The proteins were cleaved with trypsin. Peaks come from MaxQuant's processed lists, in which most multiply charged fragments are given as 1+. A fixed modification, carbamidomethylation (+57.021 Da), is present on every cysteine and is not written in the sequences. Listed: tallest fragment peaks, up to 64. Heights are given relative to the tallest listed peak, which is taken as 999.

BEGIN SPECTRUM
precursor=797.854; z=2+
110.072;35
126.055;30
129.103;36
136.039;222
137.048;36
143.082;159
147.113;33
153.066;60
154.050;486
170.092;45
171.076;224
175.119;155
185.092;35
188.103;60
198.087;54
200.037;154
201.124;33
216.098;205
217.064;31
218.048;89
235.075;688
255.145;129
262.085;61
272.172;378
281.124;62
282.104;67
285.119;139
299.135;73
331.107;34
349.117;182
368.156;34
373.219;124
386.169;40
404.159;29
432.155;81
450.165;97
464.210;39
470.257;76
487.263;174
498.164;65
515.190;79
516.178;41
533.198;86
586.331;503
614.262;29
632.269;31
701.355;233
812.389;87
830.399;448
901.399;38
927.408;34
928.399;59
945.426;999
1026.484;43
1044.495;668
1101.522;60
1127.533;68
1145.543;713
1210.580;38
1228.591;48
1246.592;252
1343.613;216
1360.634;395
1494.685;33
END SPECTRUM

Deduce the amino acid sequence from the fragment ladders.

The precursor at m/z 797.854, charge 2+, has a neutral mass of 1593.693 Da.

y ions in order from the C-terminus, measured from water plus a proton (19.018):
y1 175.119: +156.101 = R
y2 272.172: +97.053 = P
y3 373.219: +101.047 = T
y4 487.263: +114.044 = N
y5 586.331: +99.068 = V
y6 701.355: +115.024 = D
y7 830.399: +129.044 = E
y8 945.426: +115.027 = D
y9 1044.495: +99.069 = V
y10 1145.543: +101.048 = T
y11 1246.592: +101.049 = T
y12 1360.634: +114.042 = N
Between the last y ion and the whole peptide (MH+): 234.07 = a gap (could be M(+15.99) + S, in either order)

Stepping through the b ions from the N-terminus, beginning from a proton (1.007):
b2 235.075: +234.068 = a gap (could be M(+15.99) + S, in either order)
b3 349.117: +114.042 = N
b4 450.165: +101.048 = T

Putting the steps together: <234.068>NTTVDEDVNTPR. This is not a full sequence.

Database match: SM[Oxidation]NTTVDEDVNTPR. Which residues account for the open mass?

- SM[Oxidation]: calculated 234.067, observed 234.068
Calculated mass 1593.694 Da; observed 1593.693 Da.

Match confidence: 99%
Fragment assignments: 171.076 = b2-CH4SO, 175.119 = y1, 188.103 = NT-CO internal, 198.087 = NT-H2O internal, 201.124 = TV internal, 216.098 = NT internal, 217.064 = b2-H2O, 235.075 = b2, 255.145 = y2-NH3, 262.085 = M[Oxidation]N internal, 272.172 = y2, 285.119 = b3-CH4SO, 331.107 = b3-H2O, 349.117 = b3, 373.219 = y3, 386.169 = b4-CH4SO, 432.155 = b4-H2O, 450.165 = b4, 464.210 = y8-H2O++, 487.263 = y4, 533.198 = b5-H2O, 586.331 = y5, 632.269 = b6-H2O, 701.355 = y6, 812.389 = y7-H2O, 830.399 = y7, 927.408 = y8-H2O, 928.399 = y8-NH3, 945.426 = y8, 1026.484 = y9-H2O, 1044.495 = y9, 1127.533 = y10-H2O, 1145.543 = y10, 1246.592 = y11, 1343.613 = y12-NH3, 1360.634 = y12